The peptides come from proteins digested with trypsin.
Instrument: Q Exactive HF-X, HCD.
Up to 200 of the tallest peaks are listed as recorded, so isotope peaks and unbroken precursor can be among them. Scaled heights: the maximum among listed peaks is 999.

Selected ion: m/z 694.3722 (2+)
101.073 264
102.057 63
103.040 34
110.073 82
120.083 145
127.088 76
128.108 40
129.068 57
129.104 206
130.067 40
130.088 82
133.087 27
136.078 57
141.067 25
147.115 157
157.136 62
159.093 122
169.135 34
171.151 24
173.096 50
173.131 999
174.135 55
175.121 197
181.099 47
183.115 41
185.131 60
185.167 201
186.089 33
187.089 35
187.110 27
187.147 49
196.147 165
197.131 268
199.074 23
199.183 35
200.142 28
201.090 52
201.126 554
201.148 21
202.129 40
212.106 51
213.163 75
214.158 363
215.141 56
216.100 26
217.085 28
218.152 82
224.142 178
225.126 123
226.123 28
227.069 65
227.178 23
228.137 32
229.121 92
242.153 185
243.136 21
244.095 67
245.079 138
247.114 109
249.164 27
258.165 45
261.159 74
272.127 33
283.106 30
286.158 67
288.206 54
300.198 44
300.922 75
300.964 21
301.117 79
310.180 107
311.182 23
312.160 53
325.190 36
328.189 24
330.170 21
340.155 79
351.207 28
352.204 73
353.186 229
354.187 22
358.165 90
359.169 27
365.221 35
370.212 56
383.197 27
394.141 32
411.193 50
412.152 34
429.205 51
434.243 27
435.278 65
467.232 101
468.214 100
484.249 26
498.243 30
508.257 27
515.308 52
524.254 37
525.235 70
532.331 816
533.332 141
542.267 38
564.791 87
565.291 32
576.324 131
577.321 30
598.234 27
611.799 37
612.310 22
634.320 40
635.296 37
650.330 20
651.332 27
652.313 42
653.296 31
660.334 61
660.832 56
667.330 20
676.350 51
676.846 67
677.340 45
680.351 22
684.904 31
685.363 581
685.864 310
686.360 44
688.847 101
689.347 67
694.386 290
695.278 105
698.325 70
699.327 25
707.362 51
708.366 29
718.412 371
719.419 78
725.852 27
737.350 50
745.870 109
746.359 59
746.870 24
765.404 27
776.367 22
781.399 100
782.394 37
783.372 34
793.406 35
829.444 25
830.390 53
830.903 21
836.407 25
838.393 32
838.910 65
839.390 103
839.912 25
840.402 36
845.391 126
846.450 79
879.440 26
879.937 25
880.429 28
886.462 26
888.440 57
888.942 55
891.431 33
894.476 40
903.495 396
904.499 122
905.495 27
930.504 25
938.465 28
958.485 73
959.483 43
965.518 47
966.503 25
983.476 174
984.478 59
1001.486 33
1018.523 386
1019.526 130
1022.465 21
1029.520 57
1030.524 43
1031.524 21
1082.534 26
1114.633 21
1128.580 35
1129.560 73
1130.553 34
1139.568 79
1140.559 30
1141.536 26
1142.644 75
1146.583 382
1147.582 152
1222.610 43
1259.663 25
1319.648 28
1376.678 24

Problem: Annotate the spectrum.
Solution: y1 +R at 175.121; y2 +L at 288.206; y3 +F at 435.278; y4 +P at 532.331; y5 +W at 718.412; y7 +GQ at 903.495; y8 +D at 1018.523; y9 +Q at 1146.583; y10 +L at 1259.663; b2 +QL at 242.153; b3 +Q at 370.212; b5 +DG at 542.267; y4-NH3 at 515.308; y6-NH3 at 829.444; y7-NH3 at 886.462; y9-H2O at 1128.580; y9-NH3 at 1129.560; y9-H2O 2+ at 564.791; b2-H2O at 224.142; b2-NH3 at 225.126; b3-H2O at 352.204; b3-NH3 at 353.186; b4-H2O at 467.232; b4-NH3 at 468.214; b5-H2O at 524.254; b5-NH3 at 525.235; b6-H2O at 652.313; b6-NH3 at 653.296; b7-H2O at 838.393; a1 at 101.073; a2 at 214.158; precursor-H2O 2+ at 685.363; internal GQ at 186.089; internal QD-CO at 216.100; internal QD at 244.095; internal QDG at 301.117; immonium F at 120.083; immonium W at 159.093; b3-NH3 13C at 354.187; y4 13C at 533.332; y9-H2O 2+ 13C at 565.291; precursor-H2O 2+ 13C at 685.864; precursor-H2O 2+ 13C2 at 686.360; y5 13C at 719.419; y7 13C at 904.499; y7 13C2 at 905.495; y8 13C at 1019.526; y9 13C at 1147.582

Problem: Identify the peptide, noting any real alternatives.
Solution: QLQDGQWPFLR
Est. probability: 0.99

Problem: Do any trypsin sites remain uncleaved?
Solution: Zero.